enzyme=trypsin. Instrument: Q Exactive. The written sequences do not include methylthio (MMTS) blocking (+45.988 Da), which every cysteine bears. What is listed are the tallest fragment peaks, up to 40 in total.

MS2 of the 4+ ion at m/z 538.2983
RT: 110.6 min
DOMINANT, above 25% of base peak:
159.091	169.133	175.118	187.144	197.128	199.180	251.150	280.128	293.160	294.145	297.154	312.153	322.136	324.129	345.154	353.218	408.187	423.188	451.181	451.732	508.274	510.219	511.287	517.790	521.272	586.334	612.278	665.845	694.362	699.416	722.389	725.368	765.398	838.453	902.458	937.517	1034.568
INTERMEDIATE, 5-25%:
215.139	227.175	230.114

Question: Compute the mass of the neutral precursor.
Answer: 2149.164 Da [(m/z − 1.00728) × 4].

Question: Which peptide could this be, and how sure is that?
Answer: KITGWITQSTPVLLNHGER, probability 0.99

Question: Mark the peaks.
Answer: 838.45 [y7+]; 508.27 [b9++]; 725.37 [y6+]; 517.79 [y9++]; 586.33 [b5+]; 1034.57 [y9+]; 612.28 [y5+]; 175.12 [y1+]; 699.42 [b6+]; 937.52 [y8+]; 159.09 [immonium W]; 324.13 [internal HGE]; 345.15 [internal TGW]

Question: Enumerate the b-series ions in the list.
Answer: b5, b6 and b9.

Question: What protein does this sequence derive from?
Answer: 26S proteasome regulatory subunit RPN1 (RPN1, P38764), residues 944 to 962.

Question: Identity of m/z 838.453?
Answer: The peak at m/z 838.453 is y7+: the last 7 residues (LLNHGER), charge 1+.

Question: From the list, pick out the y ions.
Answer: y1, y5, y6, y7, y8 and y9.